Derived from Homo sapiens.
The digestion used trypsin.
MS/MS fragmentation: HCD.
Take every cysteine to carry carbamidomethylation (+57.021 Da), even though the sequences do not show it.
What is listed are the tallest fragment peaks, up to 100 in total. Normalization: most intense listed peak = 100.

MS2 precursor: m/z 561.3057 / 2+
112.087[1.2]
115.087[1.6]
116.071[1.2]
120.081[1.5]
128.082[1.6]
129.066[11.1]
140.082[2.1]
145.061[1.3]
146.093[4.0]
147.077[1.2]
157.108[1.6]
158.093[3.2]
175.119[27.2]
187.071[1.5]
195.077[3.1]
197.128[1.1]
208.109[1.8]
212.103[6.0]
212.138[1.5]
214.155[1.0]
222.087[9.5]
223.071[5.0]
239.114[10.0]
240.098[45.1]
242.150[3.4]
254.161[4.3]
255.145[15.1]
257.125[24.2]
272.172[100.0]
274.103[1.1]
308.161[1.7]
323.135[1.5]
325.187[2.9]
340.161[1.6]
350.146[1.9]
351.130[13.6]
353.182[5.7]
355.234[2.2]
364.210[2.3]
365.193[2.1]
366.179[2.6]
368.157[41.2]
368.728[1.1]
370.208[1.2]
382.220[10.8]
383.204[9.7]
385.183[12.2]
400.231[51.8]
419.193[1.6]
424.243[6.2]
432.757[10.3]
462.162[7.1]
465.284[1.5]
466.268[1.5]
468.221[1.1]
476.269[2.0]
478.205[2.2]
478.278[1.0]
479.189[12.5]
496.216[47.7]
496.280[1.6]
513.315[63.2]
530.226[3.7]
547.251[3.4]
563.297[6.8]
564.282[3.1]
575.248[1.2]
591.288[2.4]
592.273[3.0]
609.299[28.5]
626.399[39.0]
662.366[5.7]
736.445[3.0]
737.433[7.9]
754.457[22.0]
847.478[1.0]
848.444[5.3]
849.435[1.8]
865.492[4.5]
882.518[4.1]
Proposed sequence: [Gln->pyro-Glu]-QQQQLLQPR (near certain, 99%)
Precursor error: -1.8 ppm; Explained intensity: 83%; Backbone bonds with an ion: 7 of 8; Neutral mass: 1120.597 Da
Peak annotations: y2 at 272.172, y4 at 513.315, y3 at 400.231, b4 at 496.216, b2 at 240.098, b3 at 368.157, y5 at 626.399, b5 at 609.299, y1 at 175.119, internal-QQ at 257.125, y6 at 754.457, y2-NH3 at 255.145, b3-NH3 at 351.130, b4-NH3 at 479.189, internal-QQQ at 385.183, y3-H2O at 382.220, y3-NH3 at 383.204, b2-H2O at 222.087, y6-NH3 at 737.433, a2 at 212.103, b2-NH3 at 223.071, y7-NH3 at 865.492, y2-H2O at 254.161, y7 at 882.518, internal-QL at 242.150, y1-NH3 at 158.093, b5-NH3 at 592.273, b5-H2O at 591.288, internal-QLL at 355.234, b4-H2O at 478.205, b3-H2O at 350.146, a3 at 340.161, y1-H2O at 157.108, internal-QQL at 370.208, Imm-R-NH3 at 112.087, a4 at 468.221, internal-QL-CO at 214.155